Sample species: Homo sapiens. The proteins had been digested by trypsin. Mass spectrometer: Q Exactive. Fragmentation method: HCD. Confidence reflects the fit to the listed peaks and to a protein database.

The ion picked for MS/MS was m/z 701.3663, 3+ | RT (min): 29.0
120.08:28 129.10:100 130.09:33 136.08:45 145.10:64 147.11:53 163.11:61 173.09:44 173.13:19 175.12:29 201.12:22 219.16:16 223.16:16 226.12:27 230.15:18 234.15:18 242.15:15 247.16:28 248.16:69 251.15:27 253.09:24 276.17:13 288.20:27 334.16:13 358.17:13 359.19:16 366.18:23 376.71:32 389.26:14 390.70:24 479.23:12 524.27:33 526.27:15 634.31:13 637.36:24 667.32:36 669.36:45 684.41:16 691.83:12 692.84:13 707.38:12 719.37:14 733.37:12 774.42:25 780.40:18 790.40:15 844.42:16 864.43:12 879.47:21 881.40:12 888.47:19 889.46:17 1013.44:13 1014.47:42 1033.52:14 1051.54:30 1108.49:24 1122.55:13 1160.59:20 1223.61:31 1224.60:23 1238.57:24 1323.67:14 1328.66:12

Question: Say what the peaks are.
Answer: 147.11 y1+, 248.16 y2+, 524.27 y4+, 637.36 y5+, 774.42 y6+, 888.47 y7+, 1122.55 y9+, 1223.61 y10+, 173.09 b2+, 667.32 b6+, 334.16 b6++, 780.40 b7+, 390.70 b7++, 879.47 b8+, 1328.66 b12+, 733.37 b13++, 129.10 y1-H2O+, 130.09 y1-NH3+, 230.15 y2-H2O+, 359.19 y3-H2O+, 1033.52 y8-H2O+, 145.10 a2+, 1051.54 prec++, 173.13 VT-CO internal, 201.12 VT internal, 223.16 HL-CO internal, 251.15 HL internal, 253.09 DH internal, 358.17 NKD internal, 366.18 DHL internal, 120.08 Imm-F, 136.08 Imm-Y

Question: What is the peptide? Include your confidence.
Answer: TANKDHLVTAYNHLFETK [99%]

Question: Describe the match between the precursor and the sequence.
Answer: Compared with the calculated m/z (701.3604), the error amounts to +8.5 ppm.

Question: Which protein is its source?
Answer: Peptidyl-prolyl cis-trans isomerase FKBP3 (FKBP3, Q00688), residues 53 to 70.

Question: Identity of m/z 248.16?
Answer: m/z 248.16 represents y2+, namely the last 2 residues (TK), charge 1+.